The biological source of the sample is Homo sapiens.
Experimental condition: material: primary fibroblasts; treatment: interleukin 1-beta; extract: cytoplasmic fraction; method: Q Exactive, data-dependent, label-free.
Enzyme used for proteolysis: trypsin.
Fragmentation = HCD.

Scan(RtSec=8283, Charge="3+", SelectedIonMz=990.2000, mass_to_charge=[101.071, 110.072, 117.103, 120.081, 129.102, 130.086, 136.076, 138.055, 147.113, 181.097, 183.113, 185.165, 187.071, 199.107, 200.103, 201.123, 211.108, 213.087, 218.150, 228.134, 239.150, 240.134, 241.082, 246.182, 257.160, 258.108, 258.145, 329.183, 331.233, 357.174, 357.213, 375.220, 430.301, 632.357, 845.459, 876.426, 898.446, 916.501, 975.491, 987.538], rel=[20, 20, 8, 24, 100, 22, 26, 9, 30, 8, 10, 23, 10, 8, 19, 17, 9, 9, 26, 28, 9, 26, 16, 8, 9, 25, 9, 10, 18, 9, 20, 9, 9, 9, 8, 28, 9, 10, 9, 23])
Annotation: Q immonium 101.071 | b2-H2O++ 120.081 | y1-H2O 129.102 | y1-NH3 130.086 | y1 147.113 | internal AAG 200.103 | y2-NH3 201.123 | y2 218.150 | b2-H2O 239.150 | b2-NH3 240.134 | b2 257.160 | internal AGE 258.108 | internal SAV 258.145 | internal AEK 329.183 | y3 331.233 | y4 430.301 | y9 845.459 | y10 916.501 | y11 987.538
Leading candidate: KQAQILASEAEKAEQINQAAGEASAVLAK as its M+1 isotope (90%)
Calculated mass: 2966.5673 Da; Backbone bonds with an ion: 8 of 28